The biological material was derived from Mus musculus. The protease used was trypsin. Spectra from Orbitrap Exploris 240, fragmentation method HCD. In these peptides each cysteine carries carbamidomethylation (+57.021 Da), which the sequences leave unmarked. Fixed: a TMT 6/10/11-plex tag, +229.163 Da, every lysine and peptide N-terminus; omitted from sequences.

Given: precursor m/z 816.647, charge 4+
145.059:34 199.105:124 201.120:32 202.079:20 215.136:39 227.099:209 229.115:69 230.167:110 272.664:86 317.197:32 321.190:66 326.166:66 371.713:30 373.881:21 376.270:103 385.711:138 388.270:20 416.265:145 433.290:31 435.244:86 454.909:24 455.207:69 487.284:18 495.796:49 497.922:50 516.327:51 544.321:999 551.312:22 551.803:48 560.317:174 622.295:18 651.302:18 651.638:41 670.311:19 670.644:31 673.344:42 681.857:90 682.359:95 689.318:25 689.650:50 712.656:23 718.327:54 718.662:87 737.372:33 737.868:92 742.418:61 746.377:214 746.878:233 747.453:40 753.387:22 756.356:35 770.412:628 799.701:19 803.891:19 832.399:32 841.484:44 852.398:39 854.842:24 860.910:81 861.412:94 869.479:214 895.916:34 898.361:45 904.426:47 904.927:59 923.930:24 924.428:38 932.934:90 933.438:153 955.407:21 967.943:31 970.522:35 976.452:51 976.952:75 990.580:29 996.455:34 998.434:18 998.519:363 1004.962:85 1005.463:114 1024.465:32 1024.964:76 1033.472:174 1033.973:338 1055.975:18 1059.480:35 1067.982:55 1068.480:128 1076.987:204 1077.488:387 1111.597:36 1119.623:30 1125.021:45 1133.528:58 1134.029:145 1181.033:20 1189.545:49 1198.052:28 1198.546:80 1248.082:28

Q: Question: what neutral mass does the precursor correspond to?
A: 3262.559 Da, from (m/z − 1.00728) × 4.

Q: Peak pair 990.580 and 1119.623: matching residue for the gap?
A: With a residue mass of 129.043, glutamate (E) matches the gap of 129.043.

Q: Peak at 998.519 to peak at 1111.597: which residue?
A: Here the gap is 113.078, a match for leucine or isoleucine (L/I) with its residue mass of 113.084.

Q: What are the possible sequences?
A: SVQPEVELSGGSGSGGDEGADESRGASRK
Conf.: high

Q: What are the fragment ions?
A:
145.06  SG internal
199.11  PE-CO internal
201.12  LS internal
202.08  SGG internal
227.10  PE internal
229.12  EV internal
230.17  tag ion
317.20  b1
326.17  PEV internal
373.88  y8³⁺
376.27  y1
388.27  a2
416.27  b2
454.91  y11³⁺
455.21  PEVE internal
487.28  y7-NH3²⁺
495.80  y7²⁺
497.92  y12³⁺
516.33  a3
544.32  b3
551.31  y8-H2O²⁺
551.80  y8-NH3²⁺
560.32  y8²⁺
622.30  y17³⁺
651.30  y18³⁺
651.64  y18³⁺ iso1
670.31  y19³⁺
670.64  y19³⁺ iso1
673.34  y11-NH3²⁺
681.86  y11²⁺
682.36  y11²⁺ iso1
689.32  y20³⁺
689.65  y20³⁺ iso1
718.33  y21³⁺
718.66  y21³⁺ iso1
737.37  y12-H2O²⁺
737.87  y12-NH3²⁺
742.42  a5
746.38  y12²⁺
746.88  y12²⁺ iso1
747.45  y5
753.39  b5-NH3
770.41  b5
803.89  y13²⁺
832.40  y14²⁺
841.48  a6
852.40  y15-NH3²⁺
860.91  y15²⁺
861.41  y15²⁺ iso1
869.48  b6
895.92  y16-NH3²⁺
904.43  y16²⁺
904.93  y16²⁺ iso1
923.93  y17-H2O²⁺
924.43  y17-NH3²⁺
932.93  y17²⁺
933.44  y17²⁺ iso1
967.94  y18-NH3²⁺
970.52  a7
976.45  y18²⁺
976.95  y18²⁺ iso1
990.58  y7
996.46  y19-NH3²⁺
998.52  b7
1004.96  y19²⁺
1005.46  y19²⁺ iso1
1024.47  y20-H2O²⁺
1024.96  y20-NH3²⁺
1033.47  y20²⁺
1033.97  y20²⁺ iso1
1067.98  y21-H2O²⁺
1068.48  y21-NH3²⁺
1076.99  y21²⁺
1077.49  y21²⁺ iso1
1111.60  b8
1119.62  y8
1125.02  y22-NH3²⁺
1133.53  y22²⁺
1134.03  y22²⁺ iso1
1189.55  y23-NH3²⁺
1198.05  y23²⁺

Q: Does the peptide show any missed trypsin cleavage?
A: 2; cleavage was missed after R24 and R28.

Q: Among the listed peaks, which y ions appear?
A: y1, y5, y7, y8, y11, y12, y13, y14, y15, y16, y17, y18, y19, y20, y21, y22 and y23.

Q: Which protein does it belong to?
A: Neuron navigator 1 (Nav1, Q8CH77), residues 8 to 36.